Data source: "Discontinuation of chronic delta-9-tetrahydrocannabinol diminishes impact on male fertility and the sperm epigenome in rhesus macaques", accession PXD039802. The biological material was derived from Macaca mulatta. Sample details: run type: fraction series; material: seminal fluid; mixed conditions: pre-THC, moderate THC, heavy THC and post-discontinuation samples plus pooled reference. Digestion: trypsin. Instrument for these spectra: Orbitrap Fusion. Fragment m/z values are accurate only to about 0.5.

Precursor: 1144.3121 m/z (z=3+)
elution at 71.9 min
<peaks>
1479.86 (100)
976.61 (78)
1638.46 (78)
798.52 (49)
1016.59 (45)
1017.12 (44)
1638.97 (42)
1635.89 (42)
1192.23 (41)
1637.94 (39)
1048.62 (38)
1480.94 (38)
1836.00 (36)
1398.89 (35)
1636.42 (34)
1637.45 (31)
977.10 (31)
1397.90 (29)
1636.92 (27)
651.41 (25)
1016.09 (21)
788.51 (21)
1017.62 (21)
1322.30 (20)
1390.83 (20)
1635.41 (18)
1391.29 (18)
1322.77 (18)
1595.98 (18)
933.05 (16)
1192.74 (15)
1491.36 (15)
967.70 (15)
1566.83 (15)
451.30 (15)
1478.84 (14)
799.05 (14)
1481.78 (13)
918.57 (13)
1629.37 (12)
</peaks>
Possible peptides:
1) (+304.21)-ELK(+304.21)EQQDSPGDK(+304.21)DFLHSLK(+304.21) | 90%
Mods: a TMTpro tag on the N-terminus, a TMTpro tag on K3, a TMTpro tag on K12 and a TMTpro tag on K19
Monoisotopic mass: 3429.9250 Da
Error: -3.1 ppm
Share of listed intensity explained: 46%
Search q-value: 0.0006
Measured neutral mass: 3429.914 Da
Order not fixed by the main ion series: E1-D7, P9-D11, K12-D13, F14-L15, S17-L18
Ion assignments:
<peaks>
1479.86 (100) (b7)
976.61 (78) (y12 2+)
1638.46 (78) (?)
798.52 (49) (y8 2+)
1016.59 (45) (?)
1017.12 (44) (?)
1638.97 (42) (?)
1635.89 (42) (?)
1192.23 (41) (b13 2+)
1637.94 (39) (?)
1048.62 (38) (y6)
1480.94 (38) (b7 isotope)
1836.00 (36) (b11)
1398.89 (35) (?)
1636.42 (34) (?)
1637.45 (31) (?)
977.10 (31) (?)
1397.90 (29) (?)
1636.92 (27) (?)
651.41 (25) (y3)
1016.09 (21) (?)
788.51 (21) (y4)
1017.62 (21) (?)
1322.30 (20) (b15 2+)
1390.83 (20) (b16 2+)
1635.41 (18) (?)
1391.29 (18) (?)
1322.77 (18) (?)
1595.98 (18) (y8)
933.05 (16) (y11 2+)
1192.74 (15) (?)
1491.36 (15) (?)
967.70 (15) (y12-H2O 2+)
1566.83 (15) (b8)
451.30 (15) (y1)
1478.84 (14) (?)
799.05 (14) (?)
1481.78 (13) (?)
918.57 (13) (b11 2+)
1629.37 (12) (?)
</peaks>